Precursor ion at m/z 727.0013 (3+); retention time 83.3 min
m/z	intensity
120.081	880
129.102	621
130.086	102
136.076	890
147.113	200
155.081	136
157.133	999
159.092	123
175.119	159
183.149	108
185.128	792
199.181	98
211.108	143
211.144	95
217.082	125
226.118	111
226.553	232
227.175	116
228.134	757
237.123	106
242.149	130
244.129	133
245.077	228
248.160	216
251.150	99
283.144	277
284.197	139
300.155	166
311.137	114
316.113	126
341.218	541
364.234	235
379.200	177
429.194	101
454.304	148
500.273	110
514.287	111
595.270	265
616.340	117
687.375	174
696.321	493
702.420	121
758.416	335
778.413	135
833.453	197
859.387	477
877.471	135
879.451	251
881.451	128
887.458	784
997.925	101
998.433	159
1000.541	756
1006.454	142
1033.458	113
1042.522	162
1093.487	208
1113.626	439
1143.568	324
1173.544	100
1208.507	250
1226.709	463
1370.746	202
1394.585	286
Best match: LADELDKWDSFYTSEMTK 0.99
Elemental formula: C97H143N21O34S; Calculated monoisotopic mass: 2177.9827 Da; Explained intensity: 52%; Bond coverage: 14 of 17; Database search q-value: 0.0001; Source protein: Diguanylate cyclase (GGDEF) domain-containing protein (Ferpe_0785, H9UBK9); Residues: 861-878; Species: Fervidobacterium pennivorans
Ion assignments: imm F at 120.081, y1-H2O at 129.102, y1-NH3 at 130.086, imm Y at 136.076, y1 at 147.113, a2 at 157.133, imm W at 159.092, b2 at 185.128, int. SE at 217.082, int. DK at 244.129, int. DE at 245.077, y2 at 248.160, int. FY-CO at 283.144, b3 at 300.155, int. FY at 311.137, int. ADE at 316.113, y3 at 379.200, b4 at 429.194, y5 at 595.270, y6 at 696.321, y7 at 859.387, y16^2 at 997.925, y16^2+i at 998.433, y8 at 1006.454, y17^2 at 1033.458, y9 at 1093.487, b10 at 1173.544, y10 at 1208.507, y11 at 1394.585
Apparently also in the isolation window: VQLLIEAAVENVR (2+), giving y1 at 175.119, b2 at 228.134, b3 at 341.218, b4 at 454.304, y5 at 616.340, y6 at 687.375, y7 at 758.416, y8 at 887.458, y9 at 1000.541, y10 at 1113.626, y11 at 1226.709

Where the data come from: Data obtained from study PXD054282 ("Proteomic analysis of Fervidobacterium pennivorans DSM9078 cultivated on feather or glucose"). The sample originates from Fervidobacterium pennivorans DSM 9078. Recorded for this sample: strain: DSM 9078; genome: CP003260. Proteolytic enzyme: trypsin. MS used: Orbitrap Exploris 480.